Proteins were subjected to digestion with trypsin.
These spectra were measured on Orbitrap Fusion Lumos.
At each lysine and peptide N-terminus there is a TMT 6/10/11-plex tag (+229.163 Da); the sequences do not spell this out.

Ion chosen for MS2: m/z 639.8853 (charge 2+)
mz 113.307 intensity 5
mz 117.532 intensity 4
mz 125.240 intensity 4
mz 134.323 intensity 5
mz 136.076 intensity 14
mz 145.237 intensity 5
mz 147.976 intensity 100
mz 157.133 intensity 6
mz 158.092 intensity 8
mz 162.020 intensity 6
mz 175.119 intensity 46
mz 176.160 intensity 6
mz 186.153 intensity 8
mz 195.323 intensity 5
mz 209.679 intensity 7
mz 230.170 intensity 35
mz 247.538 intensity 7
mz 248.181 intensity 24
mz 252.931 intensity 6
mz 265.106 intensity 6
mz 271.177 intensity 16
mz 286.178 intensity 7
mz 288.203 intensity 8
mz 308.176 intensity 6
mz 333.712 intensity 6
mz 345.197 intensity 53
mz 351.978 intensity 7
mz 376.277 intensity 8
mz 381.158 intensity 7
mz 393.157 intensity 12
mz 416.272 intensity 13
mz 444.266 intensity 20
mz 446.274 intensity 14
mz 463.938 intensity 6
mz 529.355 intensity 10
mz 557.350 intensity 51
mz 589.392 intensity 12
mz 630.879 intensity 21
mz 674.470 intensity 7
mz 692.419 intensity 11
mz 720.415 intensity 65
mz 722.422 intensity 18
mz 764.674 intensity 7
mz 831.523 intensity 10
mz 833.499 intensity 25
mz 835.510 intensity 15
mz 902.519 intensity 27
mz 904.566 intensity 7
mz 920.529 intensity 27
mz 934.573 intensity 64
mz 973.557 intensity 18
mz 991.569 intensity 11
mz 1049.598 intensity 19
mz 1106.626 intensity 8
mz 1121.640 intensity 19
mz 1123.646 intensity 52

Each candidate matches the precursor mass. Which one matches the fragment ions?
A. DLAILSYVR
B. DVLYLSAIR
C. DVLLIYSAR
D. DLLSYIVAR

DVLYLSAIR (B). Match counts for b and y ions: 3 for A, 13 for B, 7 for C and 3 for D.

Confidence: 99%
Fragment ions: 136.076: imm Y, 158.092: y1-NH3, 175.119: y1, 230.170: cleaved tag, 271.177: y2-NH3, 288.203: y2, 345.197: b1, 416.272: a2, 444.266: b2, 446.274: y4, 529.355: a3, 557.350: b3, 630.879: prec-H2O++, 692.419: a4, 720.415: b4, 722.422: y6, 833.499: b5, 835.510: y7, 902.519: b6-H2O, 920.529: b6, 934.573: y8, 973.557: b7-H2O, 991.569: b7